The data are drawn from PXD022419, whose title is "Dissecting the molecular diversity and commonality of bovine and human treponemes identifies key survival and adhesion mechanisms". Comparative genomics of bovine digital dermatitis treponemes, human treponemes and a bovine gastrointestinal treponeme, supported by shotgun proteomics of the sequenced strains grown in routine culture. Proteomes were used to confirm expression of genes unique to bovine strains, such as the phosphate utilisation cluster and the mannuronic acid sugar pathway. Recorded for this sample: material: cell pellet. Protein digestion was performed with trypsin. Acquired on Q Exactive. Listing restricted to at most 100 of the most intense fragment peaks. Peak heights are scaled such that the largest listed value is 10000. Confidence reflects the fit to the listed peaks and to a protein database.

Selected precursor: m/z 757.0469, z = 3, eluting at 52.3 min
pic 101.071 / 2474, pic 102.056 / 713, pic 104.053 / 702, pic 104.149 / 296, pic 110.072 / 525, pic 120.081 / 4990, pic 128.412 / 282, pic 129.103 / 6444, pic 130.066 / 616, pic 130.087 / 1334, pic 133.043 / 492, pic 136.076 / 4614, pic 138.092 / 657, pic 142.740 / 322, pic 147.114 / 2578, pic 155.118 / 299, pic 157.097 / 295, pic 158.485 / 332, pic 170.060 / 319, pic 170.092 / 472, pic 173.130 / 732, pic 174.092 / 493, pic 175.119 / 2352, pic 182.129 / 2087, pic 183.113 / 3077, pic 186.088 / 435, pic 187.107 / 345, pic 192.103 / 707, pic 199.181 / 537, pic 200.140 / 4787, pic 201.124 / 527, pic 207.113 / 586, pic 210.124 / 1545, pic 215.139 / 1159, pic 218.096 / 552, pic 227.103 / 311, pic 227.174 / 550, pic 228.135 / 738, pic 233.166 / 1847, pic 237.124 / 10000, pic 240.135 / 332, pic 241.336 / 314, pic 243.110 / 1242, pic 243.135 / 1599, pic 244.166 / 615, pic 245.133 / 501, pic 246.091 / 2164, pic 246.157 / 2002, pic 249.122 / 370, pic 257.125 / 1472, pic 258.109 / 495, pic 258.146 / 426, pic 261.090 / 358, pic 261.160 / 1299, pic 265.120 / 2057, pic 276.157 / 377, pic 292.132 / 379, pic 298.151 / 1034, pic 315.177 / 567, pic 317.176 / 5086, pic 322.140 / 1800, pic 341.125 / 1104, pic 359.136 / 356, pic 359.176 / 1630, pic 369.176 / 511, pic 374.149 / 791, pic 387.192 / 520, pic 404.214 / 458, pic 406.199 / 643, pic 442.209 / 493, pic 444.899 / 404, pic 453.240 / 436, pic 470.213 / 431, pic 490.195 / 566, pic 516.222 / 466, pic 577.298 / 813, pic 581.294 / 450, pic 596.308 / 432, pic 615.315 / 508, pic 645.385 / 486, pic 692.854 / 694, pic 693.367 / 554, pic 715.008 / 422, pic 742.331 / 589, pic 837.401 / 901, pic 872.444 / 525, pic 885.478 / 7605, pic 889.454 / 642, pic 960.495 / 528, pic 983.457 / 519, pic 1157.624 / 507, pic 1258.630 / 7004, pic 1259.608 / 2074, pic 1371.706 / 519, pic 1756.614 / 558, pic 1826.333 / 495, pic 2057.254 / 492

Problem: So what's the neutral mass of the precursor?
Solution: Computed: 2268.119 Da. Method: (m/z − 1.00728) × 3.

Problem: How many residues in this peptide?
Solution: A total of 20 residues.

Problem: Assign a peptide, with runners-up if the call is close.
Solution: TYGANMIFIPSNADEKIQEK (99%)

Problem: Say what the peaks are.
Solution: 147.114 (y1), 276.157 (y2), 404.214 (y3), 645.385 (y5), 889.454 (y7), 960.495 (y8), 581.294 (y10 2+), 1258.630 (y11), 1371.706 (y12), 265.120 (b2), 322.140 (b3), 129.103 (y1-H2O), 130.087 (y1-NH3), 258.146 (y2-H2O), 130.066 (y2-NH3 2+), 387.192 (y3-NH3), 872.444 (y7-NH3), 490.195 (b5-NH3), 237.124 (a2), 243.110 (int. GAN), 292.132 (int. YGA), 359.176 (int. NMI), 374.149 (int. GANM), 101.071 (Q immonium), 102.056 (E immonium), 104.053 (M immonium), 120.081 (F immonium), 136.076 (Y immonium)

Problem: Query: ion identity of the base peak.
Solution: Ion: a2. m/z: 237.124. Corresponds to the first 2 residues (TY), charge 1+, minus CO.

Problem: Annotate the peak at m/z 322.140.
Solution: The annotation at m/z 322.140 is b3, which stands for the first 3 residues (TYG), charge 1+.